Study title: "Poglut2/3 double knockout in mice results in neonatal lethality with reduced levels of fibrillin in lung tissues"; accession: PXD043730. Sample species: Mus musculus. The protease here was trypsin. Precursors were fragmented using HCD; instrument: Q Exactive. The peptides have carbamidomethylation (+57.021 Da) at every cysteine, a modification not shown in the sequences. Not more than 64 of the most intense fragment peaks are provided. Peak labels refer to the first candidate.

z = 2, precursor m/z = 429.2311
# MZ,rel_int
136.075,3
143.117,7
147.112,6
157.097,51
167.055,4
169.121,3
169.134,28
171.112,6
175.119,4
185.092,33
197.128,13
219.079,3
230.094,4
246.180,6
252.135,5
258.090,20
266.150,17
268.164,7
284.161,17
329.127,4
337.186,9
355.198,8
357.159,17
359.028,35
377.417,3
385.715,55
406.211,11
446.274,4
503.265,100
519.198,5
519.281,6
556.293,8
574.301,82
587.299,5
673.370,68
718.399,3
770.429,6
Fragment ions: 147.112: y1; 246.180: y2; 406.211: y3; 503.265: y4; 252.135: y4++; 574.301: y5; 673.370: y6; 337.186: y6++; 770.429: y7; 385.715: y7++; 185.092: b2; 284.161: b3; 355.198: b4; 266.150: b3-H2O; 157.097: a2; 143.117: VA-CO internal; 169.134: PV-CO internal; 171.112: VA internal; 197.128: PV internal; 230.094: PC-CO internal; 258.090: PC internal; 268.164: PVA internal; 329.127: APC internal; 357.159: PCV internal
Peptide: SPVAPCVK - 99%
Molecular formula: C37H64N10O11S
Theoretical neutral mass: 856.4477 Da
Precursor error: -0.0 ppm
Matched intensity: 87%
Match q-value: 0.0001
From protein: Netrin-3 (Ntn3, Q9R1A3)
Precursor neutral mass: 856.448 Da
Order taken from the database: none